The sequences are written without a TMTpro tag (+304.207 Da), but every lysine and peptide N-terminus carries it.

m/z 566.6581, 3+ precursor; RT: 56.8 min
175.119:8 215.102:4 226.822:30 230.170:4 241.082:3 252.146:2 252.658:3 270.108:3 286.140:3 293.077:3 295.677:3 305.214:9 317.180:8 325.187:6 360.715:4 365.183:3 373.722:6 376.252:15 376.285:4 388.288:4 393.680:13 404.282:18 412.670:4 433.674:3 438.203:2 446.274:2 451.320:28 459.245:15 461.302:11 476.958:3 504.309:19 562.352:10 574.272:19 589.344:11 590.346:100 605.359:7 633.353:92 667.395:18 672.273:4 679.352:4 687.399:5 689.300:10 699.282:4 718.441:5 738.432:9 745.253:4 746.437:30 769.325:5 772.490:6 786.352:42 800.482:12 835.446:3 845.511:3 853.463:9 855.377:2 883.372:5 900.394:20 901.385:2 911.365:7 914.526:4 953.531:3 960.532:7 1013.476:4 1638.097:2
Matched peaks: 451.320 [y1+]; 667.395 [y3+]; 738.432 [y4+]; 853.463 [y5+]; 376.252 [b1+]; 504.309 [b2+]; 633.353 [b3+]; 746.437 [b4+]; 845.511 [b5+]; 960.532 [b6+]; 360.715 [y4-H2O++]; 835.446 [y5-H2O+]; 605.359 [a3+]; 718.441 [a4+]; 286.140 [internal VDA]; 305.214 [whole tag]
Leading candidate: AQQ[Deamidated]IVDATDK (0.98)
Formula: C61[13C]14H126N14[15N]4O25 | Calculated mass: 1696.9493 Da | Error: +1.9 ppm | Bonds covered: 8 of 9 | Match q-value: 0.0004 | Stretches of unproven order: T8-D9

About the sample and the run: Proteins were cut into peptides with trypsin. Acquisition was done on Orbitrap Fusion Lumos.